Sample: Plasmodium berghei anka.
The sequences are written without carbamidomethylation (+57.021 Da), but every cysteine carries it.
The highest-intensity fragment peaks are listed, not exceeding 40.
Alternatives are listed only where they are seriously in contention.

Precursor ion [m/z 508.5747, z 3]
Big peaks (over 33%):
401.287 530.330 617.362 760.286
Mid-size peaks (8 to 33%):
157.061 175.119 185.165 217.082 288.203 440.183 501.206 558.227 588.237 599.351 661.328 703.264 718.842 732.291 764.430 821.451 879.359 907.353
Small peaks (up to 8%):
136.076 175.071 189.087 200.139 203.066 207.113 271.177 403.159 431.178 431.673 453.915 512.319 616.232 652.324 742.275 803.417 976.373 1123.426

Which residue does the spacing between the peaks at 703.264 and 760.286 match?
With a residue mass of 57.021, glycine (G) matches the gap of 57.022.

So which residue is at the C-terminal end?
The residue is arginine (R).

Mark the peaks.
175.119 y1 +R; 288.203 y2 +I; 401.287 y3 +L; 530.330 y4 +E; 617.362 y5 +S; 764.430 y6 +F; 821.451 y7 +G; 661.328 y11++; 718.842 y12++ +D; 203.066 b2 +SD; 588.237 b5 +NRD; 703.264 b6 +N(deam); 760.286 b7 +G; 907.353 b8 +F; 1123.426 b10 +SE; 271.177 y2-NH3; 512.319 y4-H2O; 599.351 y5-H2O; 652.324 y11-H2O++; 742.275 b7-H2O; 976.373 b9-H2O; 175.071 a2; 732.291 a7; 879.359 a8; 189.087 internal SE-CO; 217.082 internal SE; 501.206 internal DNRD

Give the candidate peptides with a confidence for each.
SDNRDN(deam)GFSELIR, probability 0.95

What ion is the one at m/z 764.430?
Peak at m/z 764.430, assigned y6: the last 6 residues (FSELIR), charge 1+.

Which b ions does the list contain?
b2, b5, b6, b7, b8 and b10.

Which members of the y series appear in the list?
y1, y2, y3, y4, y5, y6, y7, y11 and y12.

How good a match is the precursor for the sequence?
From the calculated m/z, 508.5743, an error of +0.7 ppm follows.